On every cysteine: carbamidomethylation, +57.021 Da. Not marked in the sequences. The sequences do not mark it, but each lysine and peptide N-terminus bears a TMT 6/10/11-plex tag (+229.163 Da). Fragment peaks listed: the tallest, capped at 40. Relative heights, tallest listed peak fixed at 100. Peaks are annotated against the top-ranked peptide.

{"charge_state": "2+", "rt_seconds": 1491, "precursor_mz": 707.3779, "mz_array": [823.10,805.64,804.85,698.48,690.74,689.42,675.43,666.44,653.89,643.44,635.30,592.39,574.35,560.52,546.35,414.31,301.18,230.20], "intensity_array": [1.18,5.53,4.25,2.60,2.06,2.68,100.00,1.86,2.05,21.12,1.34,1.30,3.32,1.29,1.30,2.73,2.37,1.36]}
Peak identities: 675.43 y4-H2O+; 698.48 prec-H2O++
Call: M(ox)ESQGIM(ox)K - 60%

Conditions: The sample was taken from Homo sapiens. Sample conditions: run type: fraction series; strain: Jurkat; material: cells; health: T-cell acute lymphoblastic leukemia cell line; time: 4 hours; tmt channels: vehicle (DMSO) x3, ALV1 1 µM, ALV2 1 µM; fraction: 24. Digested with trypsin. Recorded with CID fragmentation (instrument: Orbitrap Fusion Lumos). MS2 resolution: low (0.5 m/z tolerance).